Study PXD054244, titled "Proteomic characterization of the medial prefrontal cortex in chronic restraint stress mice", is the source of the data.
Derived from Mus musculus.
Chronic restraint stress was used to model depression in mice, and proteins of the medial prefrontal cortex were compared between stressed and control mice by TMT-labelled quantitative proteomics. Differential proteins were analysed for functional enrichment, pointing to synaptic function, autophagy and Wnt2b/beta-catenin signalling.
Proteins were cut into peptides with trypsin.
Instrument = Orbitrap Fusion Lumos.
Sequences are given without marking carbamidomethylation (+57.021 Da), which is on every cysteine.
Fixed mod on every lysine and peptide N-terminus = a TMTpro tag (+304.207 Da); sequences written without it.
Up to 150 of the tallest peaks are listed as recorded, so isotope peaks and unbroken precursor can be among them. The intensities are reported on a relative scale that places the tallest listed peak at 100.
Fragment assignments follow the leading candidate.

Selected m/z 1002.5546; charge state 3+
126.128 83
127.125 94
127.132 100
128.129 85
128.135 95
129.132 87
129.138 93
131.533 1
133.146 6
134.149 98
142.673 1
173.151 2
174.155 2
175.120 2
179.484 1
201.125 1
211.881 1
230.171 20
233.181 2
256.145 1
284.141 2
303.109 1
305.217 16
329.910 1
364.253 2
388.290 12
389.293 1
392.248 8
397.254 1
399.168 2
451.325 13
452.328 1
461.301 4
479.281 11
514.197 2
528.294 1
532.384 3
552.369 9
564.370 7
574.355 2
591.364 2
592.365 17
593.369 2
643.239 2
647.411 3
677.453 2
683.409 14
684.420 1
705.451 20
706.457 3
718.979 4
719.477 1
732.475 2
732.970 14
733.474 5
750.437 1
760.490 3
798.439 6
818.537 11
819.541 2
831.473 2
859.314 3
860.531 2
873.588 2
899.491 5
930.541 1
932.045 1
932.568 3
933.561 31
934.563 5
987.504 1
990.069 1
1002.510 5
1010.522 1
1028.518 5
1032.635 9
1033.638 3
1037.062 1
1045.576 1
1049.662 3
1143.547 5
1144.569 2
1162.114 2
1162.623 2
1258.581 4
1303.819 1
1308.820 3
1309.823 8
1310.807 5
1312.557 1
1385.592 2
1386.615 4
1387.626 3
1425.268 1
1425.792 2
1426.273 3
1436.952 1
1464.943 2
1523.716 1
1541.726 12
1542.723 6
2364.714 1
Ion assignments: 451.325: y1 +K, 552.369: y2 +T, 683.409: y3 +M, 798.439: y4 +D, 899.491: y5 +T, 1028.518: y6 +E, 1143.547: y7 +D, 1258.581: y8 +D, 1541.726: y10 +PW, 987.504: y11 2+ +K, 1037.062: y12 2+ +V, 392.248: b1 +S, 479.281: b2 +S, 592.365: b3 +I, 705.451: b4 +L, 818.537: b5 +L, 933.561: b6 +D, 1032.635: b7 +V, 1464.943: b8 +K, 732.970: b8 2+, 932.045: b11 2+ +PWD, 1162.114: b15 2+, 1010.522: y6-H2O, 1523.716: y10-H2O, 574.355: b3-H2O, 1045.576: b13-NH3 2+, 364.253: a1, 564.370: a3, 677.453: a4, 201.125: SI internal, 256.145: PW-CO internal, 284.141: PW internal, 399.168: PWD internal, 514.197: PWDD internal, 643.239: PWDDE internal, 647.411: DVK internal, 760.490: LDVK internal, 831.473: KPWD internal, 305.217: tag ion, 126.128: reporter ion, 127.125: reporter ion, 127.132: reporter ion, 128.129: reporter ion, 128.135: reporter ion, 129.132: reporter ion, 129.138: reporter ion, 133.146: reporter ion, 134.149: reporter ion, 452.328: y1 iso1, 593.369: b3 iso1, 706.457: b4 iso1, 733.474: b8 2+ iso1, 819.541: b5 iso1, 934.563: b6 iso1, 1033.638: b7 iso1, 1162.623: b15 2+ iso1, 1542.723: y10 iso1
Rank 1: SSILLDVKPWDDETDMTK
Assignment confidence: secure
Mods: only the fixed ones
Calculated monoisotopic mass: 3004.6249 Da
Precursor error: +5.7 ppm
Cleavages seen: 16 of 17
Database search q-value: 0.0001
Measured neutral mass: 3004.642 Da
Residues the ladder does not order: P9-W10